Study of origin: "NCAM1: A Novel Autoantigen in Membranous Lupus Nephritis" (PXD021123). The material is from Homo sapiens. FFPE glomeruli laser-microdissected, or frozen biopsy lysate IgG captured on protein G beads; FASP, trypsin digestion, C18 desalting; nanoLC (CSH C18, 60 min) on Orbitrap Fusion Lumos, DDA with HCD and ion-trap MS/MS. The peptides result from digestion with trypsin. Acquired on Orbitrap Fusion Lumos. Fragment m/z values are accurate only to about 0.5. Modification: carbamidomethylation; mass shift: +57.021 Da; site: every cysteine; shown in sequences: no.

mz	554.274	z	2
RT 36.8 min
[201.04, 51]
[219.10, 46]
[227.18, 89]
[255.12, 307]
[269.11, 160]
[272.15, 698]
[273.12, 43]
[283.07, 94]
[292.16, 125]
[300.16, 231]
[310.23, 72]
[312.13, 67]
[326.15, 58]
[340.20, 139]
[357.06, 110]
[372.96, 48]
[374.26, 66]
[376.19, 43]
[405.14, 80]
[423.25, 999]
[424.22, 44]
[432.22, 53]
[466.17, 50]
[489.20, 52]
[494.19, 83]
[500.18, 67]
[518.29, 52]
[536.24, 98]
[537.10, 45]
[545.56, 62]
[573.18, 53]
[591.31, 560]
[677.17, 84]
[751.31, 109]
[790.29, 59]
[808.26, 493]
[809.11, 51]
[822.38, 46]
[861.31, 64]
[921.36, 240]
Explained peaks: 272.15 = a3 | 591.31 = b5 | 808.26 = y6 | 921.36 = y7 | 300.16 = b3 | 283.07 = b3-NH3 | 677.17 = y5 | 500.18 = y4-NH3 | 790.29 = y6-H2O | 573.18 = b5-H2O | 809.11 = y6+i
Assignment: VSLMCEGRR (highly likely, 90%)
Share of listed intensity explained: 45% | Bonds covered: 4 of 8 | From protein: Synaptotagmin-10 (SYT10, Q6XYQ8) | Position in protein: 405-413 | Observed mass: 1106.533 Da | Stretches of unproven order: V1-S2, E6-R9